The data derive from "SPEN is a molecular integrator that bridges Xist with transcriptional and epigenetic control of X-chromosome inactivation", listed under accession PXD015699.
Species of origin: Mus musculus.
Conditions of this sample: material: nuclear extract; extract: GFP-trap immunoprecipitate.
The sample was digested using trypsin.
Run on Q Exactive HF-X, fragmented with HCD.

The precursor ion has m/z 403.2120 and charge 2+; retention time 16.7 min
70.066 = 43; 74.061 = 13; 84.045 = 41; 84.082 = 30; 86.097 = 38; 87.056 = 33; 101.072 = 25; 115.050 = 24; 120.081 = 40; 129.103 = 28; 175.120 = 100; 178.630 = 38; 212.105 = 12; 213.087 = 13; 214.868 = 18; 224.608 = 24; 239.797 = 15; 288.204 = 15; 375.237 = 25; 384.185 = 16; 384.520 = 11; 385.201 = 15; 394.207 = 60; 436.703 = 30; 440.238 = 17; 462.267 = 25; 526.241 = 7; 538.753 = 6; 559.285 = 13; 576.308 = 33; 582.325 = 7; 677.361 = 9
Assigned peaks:
y(1)	175.120
y(2)	288.204
y(3)	375.237
y(4)	462.267
y(5)	576.308
y(6)	677.361
y(5)-NH3	559.285
b(2)-H2O	212.105
b(2)-NH3	213.087
a(1)	101.072
prec-H2O++	394.207
imm T	74.061
imm Q-NH3	84.045
imm L/I	86.097
imm N	87.056
Proposed sequence: QTNSSLR (prob. 99%)
Formula: C31H56N12O13; Calculated mass: 804.4090 Da; Explained intensity: 55%; Backbone bonds with an ion: 6 of 6